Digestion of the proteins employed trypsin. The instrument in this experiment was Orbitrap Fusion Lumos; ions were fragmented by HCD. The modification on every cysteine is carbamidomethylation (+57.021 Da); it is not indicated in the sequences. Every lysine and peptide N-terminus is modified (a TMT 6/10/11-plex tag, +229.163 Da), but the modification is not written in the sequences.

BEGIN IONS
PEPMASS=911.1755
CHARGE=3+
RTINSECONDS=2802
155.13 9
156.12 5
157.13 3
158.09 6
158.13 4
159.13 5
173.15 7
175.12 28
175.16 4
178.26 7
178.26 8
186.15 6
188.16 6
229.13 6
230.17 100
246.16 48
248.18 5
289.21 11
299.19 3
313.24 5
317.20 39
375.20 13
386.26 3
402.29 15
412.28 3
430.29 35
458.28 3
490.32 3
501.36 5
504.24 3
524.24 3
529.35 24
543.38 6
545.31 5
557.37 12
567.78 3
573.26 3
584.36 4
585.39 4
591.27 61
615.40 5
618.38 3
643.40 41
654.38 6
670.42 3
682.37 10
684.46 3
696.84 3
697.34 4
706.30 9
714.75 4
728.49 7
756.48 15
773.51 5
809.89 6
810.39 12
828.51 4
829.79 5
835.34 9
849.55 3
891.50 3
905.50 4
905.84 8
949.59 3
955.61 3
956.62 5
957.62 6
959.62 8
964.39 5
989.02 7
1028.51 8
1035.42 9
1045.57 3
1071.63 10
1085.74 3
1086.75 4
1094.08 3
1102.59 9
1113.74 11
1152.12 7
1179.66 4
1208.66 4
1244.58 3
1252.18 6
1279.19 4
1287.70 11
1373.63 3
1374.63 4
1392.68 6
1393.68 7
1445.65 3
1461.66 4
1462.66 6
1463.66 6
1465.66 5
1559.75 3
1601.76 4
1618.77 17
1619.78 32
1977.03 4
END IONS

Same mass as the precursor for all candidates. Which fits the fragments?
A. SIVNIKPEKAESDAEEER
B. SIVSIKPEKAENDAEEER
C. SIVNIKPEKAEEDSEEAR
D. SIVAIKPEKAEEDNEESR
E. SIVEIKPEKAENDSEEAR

SIVNIKPEKAEEDSEEAR, option C. The b and y ions that match come to 17 for A, 6 for B, 21 for C, 5 for D and 10 for E.

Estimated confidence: 99%
Peak assignments:
175.12: y1
246.16: y2
375.20: y3
504.24: y4
591.27: y5
706.30: y6
835.34: y7
964.39: y8
1035.42: y9
1392.68: y10
696.84: y10^2
1618.77: y12
809.89: y12^2
317.20: b1
430.29: b2
529.35: b3
643.40: b4
756.48: b5
1113.74: b6
557.37: b6^2
670.42: b8^2
158.09: y1-NH3
229.13: y2-NH3
573.26: y5-H2O
1601.76: y12-NH3
412.28: b2-H2O
289.21: a1
402.29: a2
501.36: a3
615.40: a4
728.49: a5
1085.74: a6
905.50: p-NH3^3
584.36: internal KPE
585.39: internal NIK
684.46: internal VNIK
230.17: tag ion
697.34: y10^2 13C
905.84: p-NH3^3 13C
1086.75: a6 13C
1393.68: y10 13C
1619.78: y12 13C